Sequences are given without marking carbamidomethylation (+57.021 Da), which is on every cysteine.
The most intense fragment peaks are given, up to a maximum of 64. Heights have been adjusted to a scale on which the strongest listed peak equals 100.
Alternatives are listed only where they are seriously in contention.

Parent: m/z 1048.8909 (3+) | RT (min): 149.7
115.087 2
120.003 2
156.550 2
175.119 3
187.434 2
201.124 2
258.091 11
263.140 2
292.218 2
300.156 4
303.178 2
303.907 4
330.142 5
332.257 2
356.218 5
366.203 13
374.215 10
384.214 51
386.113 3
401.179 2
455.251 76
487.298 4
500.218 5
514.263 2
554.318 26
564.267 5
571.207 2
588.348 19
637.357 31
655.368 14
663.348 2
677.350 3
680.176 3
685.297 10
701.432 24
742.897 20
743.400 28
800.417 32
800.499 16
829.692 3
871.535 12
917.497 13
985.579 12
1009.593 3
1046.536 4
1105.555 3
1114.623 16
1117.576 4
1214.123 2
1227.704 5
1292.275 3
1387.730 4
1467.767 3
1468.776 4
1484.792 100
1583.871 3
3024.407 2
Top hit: LGTLAVTYVEAIN[Deamidated]SGAVPCLENAVITLAQR
Match probability: 85%
Other possibilities: LGTLAVTYVEAINSGAVPCLENAVITLAQR picked at isotope +1 (5%)
PTMs: deamidation on N13
Elemental formula: C138H230N36O45S
Calculated monoisotopic mass: 3143.6537 Da
Error: -0.9 ppm
Explained intensity: 47%
Bond coverage: 14 of 29
From protein: Guanylate-binding protein 6 (GBP6, Q6ZN66)
Species: Homo sapiens
Order taken from the database: L1-A16
Marked peaks (top candidate): 175.119 y1 | 303.178 y2 | 374.215 y3 | 487.298 y4 | 588.348 y5 | 701.432 y6 | 800.499 y7 | 871.535 y8 | 985.579 y9 | 1114.623 y10 | 1227.704 y11 | 1387.730 y12 | 1484.792 y13 | 742.897 y13^2 | 1583.871 y14 | 1467.767 y13-NH3 | 1105.555 y21-NH3^2 | 300.156 internal VEA | 500.218 internal PCLE | 685.297 internal PCLENA | 743.400 y13^2+i | 1468.776 y13-NH3+i

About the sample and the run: Origin (species): Homo sapiens. Recorded for this sample: material: stimulated saliva; extract: LysC and trypsin digest; method: nano-LC C18 reversed phase, Q Exactive HF, top12 DDA HCD. Digestion was done with trypsin. Fragmented by HCD.